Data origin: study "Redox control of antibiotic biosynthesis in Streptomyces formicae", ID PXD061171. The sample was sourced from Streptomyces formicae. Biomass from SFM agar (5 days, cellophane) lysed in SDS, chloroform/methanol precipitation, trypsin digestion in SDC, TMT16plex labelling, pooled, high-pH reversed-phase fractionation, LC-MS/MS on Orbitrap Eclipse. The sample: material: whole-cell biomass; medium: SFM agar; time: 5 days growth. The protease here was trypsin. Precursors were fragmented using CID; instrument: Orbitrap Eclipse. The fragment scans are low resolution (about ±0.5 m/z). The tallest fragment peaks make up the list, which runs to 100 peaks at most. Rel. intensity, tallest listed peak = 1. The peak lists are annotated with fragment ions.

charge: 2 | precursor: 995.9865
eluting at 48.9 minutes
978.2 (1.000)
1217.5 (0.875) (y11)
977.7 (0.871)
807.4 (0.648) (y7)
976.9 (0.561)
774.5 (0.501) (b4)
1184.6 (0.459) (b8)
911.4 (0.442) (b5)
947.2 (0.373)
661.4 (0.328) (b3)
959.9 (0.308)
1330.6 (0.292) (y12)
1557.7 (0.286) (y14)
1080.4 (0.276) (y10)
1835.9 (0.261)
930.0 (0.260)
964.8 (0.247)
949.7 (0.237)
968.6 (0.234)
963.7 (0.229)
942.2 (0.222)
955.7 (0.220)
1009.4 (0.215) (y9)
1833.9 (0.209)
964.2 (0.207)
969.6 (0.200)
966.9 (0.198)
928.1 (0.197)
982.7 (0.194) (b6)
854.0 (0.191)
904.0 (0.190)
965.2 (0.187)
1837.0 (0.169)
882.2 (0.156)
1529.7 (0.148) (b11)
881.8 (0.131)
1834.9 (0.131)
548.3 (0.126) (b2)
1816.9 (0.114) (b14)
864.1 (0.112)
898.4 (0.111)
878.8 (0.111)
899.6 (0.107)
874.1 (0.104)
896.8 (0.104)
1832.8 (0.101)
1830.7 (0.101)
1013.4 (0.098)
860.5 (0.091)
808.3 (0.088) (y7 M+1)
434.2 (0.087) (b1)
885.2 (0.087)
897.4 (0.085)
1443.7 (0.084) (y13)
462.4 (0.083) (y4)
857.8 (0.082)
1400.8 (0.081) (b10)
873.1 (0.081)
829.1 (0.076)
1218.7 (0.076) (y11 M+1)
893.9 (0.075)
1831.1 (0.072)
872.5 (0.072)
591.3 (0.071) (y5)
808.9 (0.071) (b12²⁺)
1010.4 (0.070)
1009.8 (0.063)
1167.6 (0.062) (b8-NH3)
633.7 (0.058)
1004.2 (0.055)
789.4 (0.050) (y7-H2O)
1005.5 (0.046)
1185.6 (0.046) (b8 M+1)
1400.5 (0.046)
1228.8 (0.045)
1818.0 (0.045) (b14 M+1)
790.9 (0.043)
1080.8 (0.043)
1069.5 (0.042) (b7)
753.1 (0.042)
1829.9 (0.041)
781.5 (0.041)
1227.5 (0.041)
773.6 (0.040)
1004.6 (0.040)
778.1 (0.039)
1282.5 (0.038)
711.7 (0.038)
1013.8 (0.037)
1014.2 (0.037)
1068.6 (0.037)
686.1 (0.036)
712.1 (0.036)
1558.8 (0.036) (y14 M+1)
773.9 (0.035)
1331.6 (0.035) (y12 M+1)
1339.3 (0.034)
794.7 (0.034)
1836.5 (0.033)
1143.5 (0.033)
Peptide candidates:
#1 (+304.21)-ENLIHASDSEESAER 99%
PTMs: a TMTpro tag on the N-terminus | Formula: C75[13C]7H132N22[15N]2O33 | Share of listed intensity explained: 37% | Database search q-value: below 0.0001 | Measured neutral mass: 1989.958 Da | Order not shown by the fragments: S9-E10, A13-E14